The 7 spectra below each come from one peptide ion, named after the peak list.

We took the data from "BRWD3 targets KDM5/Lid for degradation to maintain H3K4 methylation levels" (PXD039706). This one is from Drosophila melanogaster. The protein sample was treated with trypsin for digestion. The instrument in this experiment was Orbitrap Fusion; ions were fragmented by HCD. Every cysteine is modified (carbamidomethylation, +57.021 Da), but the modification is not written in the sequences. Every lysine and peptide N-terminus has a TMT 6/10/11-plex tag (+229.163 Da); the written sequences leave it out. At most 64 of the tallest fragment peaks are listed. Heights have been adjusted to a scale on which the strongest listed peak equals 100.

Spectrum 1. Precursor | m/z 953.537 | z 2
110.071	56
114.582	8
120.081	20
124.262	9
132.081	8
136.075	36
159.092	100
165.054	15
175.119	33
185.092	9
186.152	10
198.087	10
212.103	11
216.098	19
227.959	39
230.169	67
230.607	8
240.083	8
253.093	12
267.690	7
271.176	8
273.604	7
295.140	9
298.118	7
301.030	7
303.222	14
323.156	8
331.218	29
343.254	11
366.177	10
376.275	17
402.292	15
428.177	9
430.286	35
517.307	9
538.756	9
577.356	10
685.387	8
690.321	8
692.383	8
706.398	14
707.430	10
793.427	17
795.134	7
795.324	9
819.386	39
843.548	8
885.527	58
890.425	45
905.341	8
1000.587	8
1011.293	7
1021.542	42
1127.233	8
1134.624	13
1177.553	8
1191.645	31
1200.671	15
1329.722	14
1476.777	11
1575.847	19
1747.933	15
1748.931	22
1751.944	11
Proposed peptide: TVFESLDIGWQLLR
Chance of being right: 99%
Explained peaks: y1+ 175.119, y7+ 885.527, y10+ 1200.671, y11+ 1329.722, y12+ 1476.777, y13+ 1575.847, b1+ 331.218, b2+ 430.286, b3+ 577.356, b4+ 706.398, b5+ 793.427, b7+ 1021.542, b8+ 1134.624, b9+ 1191.645, y2-NH3+ 271.176, a1+ 303.222, a2+ 402.292, immonium F 120.081, immonium W 159.092, cleaved tag 230.169

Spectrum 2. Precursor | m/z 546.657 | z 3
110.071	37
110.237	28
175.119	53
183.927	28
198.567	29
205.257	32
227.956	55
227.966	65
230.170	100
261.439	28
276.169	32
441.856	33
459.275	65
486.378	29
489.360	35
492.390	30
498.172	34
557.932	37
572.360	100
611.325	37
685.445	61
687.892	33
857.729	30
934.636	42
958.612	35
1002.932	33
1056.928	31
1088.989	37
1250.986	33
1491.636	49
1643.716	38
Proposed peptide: QTILQTLEGHLR
Chance of being right: 90%
Explained peaks: y1+ 175.119, y5+ 611.325, b2+ 459.275, b3+ 572.360, b4+ 685.445, immonium H 110.071, cleaved tag 230.170

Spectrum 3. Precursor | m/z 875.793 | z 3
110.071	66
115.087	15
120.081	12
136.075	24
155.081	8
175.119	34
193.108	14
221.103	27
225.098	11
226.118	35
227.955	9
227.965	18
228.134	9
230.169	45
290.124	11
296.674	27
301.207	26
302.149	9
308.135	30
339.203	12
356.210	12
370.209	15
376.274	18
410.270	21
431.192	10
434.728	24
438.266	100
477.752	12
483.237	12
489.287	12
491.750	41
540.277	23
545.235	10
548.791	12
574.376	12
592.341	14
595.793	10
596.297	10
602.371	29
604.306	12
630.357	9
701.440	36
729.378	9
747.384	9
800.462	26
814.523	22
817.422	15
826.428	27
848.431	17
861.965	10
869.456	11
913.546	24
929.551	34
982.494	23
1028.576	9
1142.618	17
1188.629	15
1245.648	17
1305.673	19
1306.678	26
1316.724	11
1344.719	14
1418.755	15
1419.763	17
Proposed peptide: AHPGFENPQLYNDIGIVQLDR
Chance of being right: 99%
Explained peaks: y1+ 175.119, y5+ 630.357, y7+ 800.462, y8+ 913.546, y9+ 1028.576, y10+ 1142.618, y11+ 1305.673, y12+ 1418.755, b1+ 301.207, b2+ 438.266, b4+ 592.341, b4++ 296.674, b5++ 370.209, b6++ 434.728, b7+ 982.494, b7++ 491.750, b8++ 540.277, b9++ 604.306, b7-NH3++ 483.237, b9-NH3++ 595.793, a2+ 410.270, internal PG 155.081, internal PQ 226.118, internal VQ 228.134, internal PGF 302.149, internal PQL 339.203, internal PGFE 431.192, internal PGFEN 545.235, immonium H 110.071, immonium F 120.081, immonium Y 136.075, cleaved tag 230.169, b9-NH3++ iso1 596.297, y11+ iso1 1306.678, y12+ iso1 1419.763

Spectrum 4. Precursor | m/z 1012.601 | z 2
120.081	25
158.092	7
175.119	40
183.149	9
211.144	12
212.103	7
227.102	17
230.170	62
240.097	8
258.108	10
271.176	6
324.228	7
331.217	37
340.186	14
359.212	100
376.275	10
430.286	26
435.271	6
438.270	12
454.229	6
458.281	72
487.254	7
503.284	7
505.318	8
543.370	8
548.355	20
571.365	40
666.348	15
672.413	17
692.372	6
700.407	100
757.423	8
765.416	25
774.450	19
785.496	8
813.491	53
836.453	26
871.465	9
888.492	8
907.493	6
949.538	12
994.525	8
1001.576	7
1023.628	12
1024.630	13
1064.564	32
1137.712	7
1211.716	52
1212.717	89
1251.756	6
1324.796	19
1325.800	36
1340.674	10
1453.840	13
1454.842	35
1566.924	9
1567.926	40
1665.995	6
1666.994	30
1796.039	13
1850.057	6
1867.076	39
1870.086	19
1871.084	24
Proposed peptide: EVIELPLLNPELFLR
Chance of being right: 99%
Explained peaks: y1+ 175.119, y3+ 435.271, y4+ 548.355, y6+ 774.450, y7+ 888.492, y8+ 1001.576, y10+ 1211.716, y11+ 1324.796, y12+ 1453.840, y13+ 1566.924, y14+ 1665.995, b1+ 359.212, b2+ 458.281, b3+ 571.365, b4+ 700.407, b5+ 813.491, b7+ 1023.628, y1-NH3+ 158.092, y2-NH3+ 271.176, y6-NH3+ 757.423, y7-NH3+ 871.465, a1+ 331.217, a2+ 430.286, a3+ 543.370, a4+ 672.413, a5+ 785.496, internal LP-CO 183.149, internal LP 211.144, internal NP 212.103, internal PE 227.102, internal LPL 324.228, internal ELP 340.186, internal PLLN 438.270, internal LNPE 454.229, internal PELF 487.254, internal ELFL 503.284, immonium F 120.081, cleaved tag 230.170, b7+ iso1 1024.630

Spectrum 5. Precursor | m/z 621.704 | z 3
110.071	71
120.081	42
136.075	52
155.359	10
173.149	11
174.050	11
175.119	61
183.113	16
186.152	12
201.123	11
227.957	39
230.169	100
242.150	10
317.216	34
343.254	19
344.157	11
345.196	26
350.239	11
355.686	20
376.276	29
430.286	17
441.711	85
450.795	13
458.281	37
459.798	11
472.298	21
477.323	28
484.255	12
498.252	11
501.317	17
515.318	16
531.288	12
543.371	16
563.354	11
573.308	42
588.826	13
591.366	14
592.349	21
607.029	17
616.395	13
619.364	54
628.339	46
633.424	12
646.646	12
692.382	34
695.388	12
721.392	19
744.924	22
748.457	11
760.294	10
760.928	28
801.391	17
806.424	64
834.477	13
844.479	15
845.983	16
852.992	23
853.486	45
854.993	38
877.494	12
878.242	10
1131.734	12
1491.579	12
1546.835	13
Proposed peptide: ISLTTQLEDTKR
Chance of being right: 90%
Explained peaks: y1+ 175.119, y3+ 633.424, y3++ 317.216, y4+ 748.457, y5+ 877.494, y11++ 760.928, b1+ 343.254, b2+ 430.286, b3+ 543.371, y3-NH3+ 616.395, cleaved tag 230.169

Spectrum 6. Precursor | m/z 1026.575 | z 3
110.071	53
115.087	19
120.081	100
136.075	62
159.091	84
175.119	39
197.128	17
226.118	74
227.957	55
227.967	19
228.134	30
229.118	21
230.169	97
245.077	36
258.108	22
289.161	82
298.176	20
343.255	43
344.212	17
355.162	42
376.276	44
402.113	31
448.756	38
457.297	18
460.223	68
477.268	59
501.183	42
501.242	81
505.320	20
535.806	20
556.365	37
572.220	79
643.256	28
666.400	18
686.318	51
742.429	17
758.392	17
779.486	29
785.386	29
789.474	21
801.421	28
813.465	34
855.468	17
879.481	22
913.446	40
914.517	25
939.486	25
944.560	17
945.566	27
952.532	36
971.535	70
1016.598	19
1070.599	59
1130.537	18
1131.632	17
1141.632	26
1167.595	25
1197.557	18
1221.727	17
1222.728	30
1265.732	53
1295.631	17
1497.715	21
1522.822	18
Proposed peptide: NIVGEATGVATITVQEPTLVQIIPDNR
Chance of being right: 99%
Explained peaks: y1+ 175.119, y2+ 289.161, y4+ 501.242, y7+ 855.468, y13+ 1522.822, b1+ 344.212, b2+ 457.297, b3+ 556.365, b5+ 742.429, b6+ 813.465, b7+ 914.517, b8+ 971.535, b9+ 1070.599, b10+ 1141.632, internal GVA 228.134, internal GEA 258.108, internal QEP 355.162, cleaved tag 230.169

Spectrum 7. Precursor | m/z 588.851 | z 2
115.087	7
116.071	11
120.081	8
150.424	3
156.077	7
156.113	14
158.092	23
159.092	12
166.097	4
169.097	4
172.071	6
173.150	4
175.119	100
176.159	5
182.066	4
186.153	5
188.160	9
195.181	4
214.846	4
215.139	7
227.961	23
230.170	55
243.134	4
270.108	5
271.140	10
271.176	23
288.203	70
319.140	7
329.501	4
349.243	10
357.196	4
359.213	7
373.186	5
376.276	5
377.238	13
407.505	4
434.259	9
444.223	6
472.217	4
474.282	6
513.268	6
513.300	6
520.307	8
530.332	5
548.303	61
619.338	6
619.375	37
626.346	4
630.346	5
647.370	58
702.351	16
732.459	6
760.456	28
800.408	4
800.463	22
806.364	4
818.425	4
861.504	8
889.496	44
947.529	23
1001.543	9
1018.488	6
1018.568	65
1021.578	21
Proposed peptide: FGNVLELR
Chance of being right: 99%
Explained peaks: y1+ 175.119, y2+ 288.203, y4+ 530.332, y7+ 800.463, b1+ 377.238, b2+ 434.259, b3+ 548.303, b4+ 647.370, b5+ 760.456, b6+ 889.496, y1-NH3+ 158.092, y2-NH3+ 271.176, y4-NH3+ 513.300, b4-NH3+ 630.346, a1+ 349.243, a3+ 520.307, a4+ 619.375, a5+ 732.459, a6+ 861.504, internal GN 172.071, internal LE-CO 215.139, internal LE 243.134, internal GNV 271.140, immonium F 120.081, cleaved tag 230.170